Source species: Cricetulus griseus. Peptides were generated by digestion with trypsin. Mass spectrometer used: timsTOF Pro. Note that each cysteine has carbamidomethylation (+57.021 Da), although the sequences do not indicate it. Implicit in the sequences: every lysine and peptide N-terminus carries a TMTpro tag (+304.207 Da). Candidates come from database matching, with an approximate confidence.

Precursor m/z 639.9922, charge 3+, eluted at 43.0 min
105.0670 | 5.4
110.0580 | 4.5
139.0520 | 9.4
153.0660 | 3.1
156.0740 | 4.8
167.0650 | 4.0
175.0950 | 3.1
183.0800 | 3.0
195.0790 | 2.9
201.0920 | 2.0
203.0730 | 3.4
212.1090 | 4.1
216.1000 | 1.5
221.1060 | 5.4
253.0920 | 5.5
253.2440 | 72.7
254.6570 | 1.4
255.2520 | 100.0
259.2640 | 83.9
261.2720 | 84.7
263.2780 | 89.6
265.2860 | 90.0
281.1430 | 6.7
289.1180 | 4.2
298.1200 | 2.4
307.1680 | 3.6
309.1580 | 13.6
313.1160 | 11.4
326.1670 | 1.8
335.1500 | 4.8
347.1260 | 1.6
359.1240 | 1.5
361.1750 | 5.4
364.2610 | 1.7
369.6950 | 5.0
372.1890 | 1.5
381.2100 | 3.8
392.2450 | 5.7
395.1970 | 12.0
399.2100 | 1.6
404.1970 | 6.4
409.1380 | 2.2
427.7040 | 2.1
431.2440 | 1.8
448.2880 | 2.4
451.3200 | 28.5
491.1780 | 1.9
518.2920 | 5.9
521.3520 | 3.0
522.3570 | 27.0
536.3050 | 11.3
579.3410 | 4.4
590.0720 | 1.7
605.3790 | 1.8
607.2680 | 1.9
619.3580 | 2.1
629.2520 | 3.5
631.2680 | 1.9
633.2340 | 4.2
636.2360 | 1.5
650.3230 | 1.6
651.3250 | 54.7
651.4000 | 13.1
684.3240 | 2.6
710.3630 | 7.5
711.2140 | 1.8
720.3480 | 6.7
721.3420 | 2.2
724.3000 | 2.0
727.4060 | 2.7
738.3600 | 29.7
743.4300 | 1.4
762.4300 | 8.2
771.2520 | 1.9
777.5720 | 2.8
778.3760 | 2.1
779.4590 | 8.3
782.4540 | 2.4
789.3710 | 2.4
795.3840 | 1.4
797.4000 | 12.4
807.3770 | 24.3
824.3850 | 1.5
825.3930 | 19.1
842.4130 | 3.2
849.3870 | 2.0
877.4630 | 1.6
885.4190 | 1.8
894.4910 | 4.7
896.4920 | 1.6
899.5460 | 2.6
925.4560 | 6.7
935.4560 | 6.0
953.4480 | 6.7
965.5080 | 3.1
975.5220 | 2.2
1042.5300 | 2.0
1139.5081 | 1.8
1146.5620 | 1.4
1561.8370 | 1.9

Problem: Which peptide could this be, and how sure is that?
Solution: {"SGSDSSQADQEAK": "99%"}

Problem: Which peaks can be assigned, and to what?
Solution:
- b1, 392.2450
- y1, 451.3200
- b3-H2O, 518.2920
- y2, 522.3570
- b3, 536.3050
- b4, 651.3250
- y3, 651.4000
- a5, 710.3630
- b5-H2O, 720.3480
- b5, 738.3600
- y4-NH3, 762.4300
- y4, 779.4590
- a6, 797.4000
- b6-H2O, 807.3770
- b6, 825.3930
- y5-NH3, 877.4630
- y5, 894.4910
- a7, 925.4560
- b7, 953.4480
- y6, 965.5080
- b9, 1139.5081

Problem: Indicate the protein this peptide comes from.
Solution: Ubiquitin-conjugating enzyme E2 J1 (Ube2j1, A0A8C2LYV4), residues 165 to 177; it is shared, with other genes numbering 1.

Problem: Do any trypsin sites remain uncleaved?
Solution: Missed sites: 0.

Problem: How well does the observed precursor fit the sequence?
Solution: The theoretical m/z is 639.9930, which gives an error of -1.3 ppm.

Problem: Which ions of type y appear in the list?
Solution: y1, y2, y3, y4, y5 and y6.